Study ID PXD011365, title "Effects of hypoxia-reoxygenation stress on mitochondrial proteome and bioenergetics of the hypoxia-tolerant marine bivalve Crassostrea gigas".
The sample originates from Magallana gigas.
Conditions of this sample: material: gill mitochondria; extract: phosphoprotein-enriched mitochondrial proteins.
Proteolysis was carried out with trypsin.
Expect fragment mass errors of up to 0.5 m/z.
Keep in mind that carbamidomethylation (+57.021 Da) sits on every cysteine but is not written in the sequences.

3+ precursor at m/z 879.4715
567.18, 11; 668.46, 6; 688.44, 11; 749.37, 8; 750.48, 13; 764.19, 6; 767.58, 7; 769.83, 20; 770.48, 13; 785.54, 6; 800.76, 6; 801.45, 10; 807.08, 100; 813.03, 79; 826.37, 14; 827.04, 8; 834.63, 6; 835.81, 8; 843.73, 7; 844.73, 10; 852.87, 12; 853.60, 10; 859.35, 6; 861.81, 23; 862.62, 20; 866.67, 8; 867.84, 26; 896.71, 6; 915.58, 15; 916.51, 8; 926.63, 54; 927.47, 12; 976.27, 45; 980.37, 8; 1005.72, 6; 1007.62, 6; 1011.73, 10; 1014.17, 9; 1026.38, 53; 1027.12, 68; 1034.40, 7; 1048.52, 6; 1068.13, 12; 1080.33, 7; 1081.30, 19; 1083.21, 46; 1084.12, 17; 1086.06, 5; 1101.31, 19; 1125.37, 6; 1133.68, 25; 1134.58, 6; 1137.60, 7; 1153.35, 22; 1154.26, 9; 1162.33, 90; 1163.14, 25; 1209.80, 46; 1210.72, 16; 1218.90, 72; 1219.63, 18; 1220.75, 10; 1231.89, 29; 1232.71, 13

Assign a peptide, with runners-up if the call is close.
SILGTLTVEAIYQDRDQFAQLVR (99%)

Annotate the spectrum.
1162.33,y20^2
813.03,y21^3
1218.90,y21^2
926.63,y15^2
1026.38,y17^2 or b18^2
1083.21,y18^2
976.27,y16^2 or y8
1231.89,b22^2
1133.68,y19^2
769.83,y12^2
826.37,y13^2
688.44,y11^2
767.58,b8-H2O
668.46,b7-H2O
785.54,b8

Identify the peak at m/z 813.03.
Ion y21^3 is the peak at m/z 813.03: the last 21 residues (LGTLTVEAIYQDRDQFAQLVR), charge 3+.

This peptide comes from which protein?
Flotillin-2 (CGI_10024320, K1QGA2), residues 141 to 163; it is shared, with other genes numbering 2.